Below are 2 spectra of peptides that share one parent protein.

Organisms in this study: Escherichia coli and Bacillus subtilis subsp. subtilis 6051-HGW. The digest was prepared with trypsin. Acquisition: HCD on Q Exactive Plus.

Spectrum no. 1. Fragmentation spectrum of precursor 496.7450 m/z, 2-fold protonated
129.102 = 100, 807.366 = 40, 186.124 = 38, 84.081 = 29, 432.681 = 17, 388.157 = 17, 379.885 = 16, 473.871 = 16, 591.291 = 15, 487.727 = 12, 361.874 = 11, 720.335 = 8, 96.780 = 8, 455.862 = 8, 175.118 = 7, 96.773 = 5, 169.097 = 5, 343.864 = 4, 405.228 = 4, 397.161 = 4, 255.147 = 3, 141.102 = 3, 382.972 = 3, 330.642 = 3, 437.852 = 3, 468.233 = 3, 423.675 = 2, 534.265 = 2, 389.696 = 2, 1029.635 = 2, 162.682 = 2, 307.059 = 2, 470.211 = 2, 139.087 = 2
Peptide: GKSEGEVMR (confident)
Ion assignments: 84.081 immonium K-NH3; 169.097 b2-NH3; 175.118 y1; 186.124 b2; 255.147 b3-H2O; 405.228 y3; 468.233 y8(2+); 534.265 y4; 591.291 y5; 720.335 y6; 807.366 y7

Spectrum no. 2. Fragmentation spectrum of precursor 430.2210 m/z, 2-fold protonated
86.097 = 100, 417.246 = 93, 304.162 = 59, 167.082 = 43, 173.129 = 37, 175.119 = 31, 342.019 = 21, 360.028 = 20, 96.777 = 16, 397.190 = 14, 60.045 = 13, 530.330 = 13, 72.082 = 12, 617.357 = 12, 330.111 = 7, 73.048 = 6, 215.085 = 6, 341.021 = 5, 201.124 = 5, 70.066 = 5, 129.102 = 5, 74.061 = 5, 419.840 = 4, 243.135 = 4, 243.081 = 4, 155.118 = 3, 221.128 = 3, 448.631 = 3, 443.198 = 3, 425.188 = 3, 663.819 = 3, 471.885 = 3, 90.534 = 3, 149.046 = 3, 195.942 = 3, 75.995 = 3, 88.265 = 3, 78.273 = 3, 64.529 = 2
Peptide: [Gln->pyro-Glu]-QMSLLER (confident)
Ion assignments: 60.045 immonium S; 86.097 immonium L/I; 173.129 internal SL-CO; 175.119 y1; 201.124 internal SL; 215.085 a2; 243.081 b2; 243.135 internal LE; 304.162 y2; 330.111 b3; 417.246 y3; 425.188 b4-H2O; 443.198 b4; 530.330 y4; 617.357 y5

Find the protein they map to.
NADP-specific glutamate dehydrogenase (gdhA, P00370, Escherichia coli).

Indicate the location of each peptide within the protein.
QMSLLER (47-53), GKSEGEVMR (137-145).

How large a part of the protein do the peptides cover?
They account for 16 of the protein's 447 residues (4%).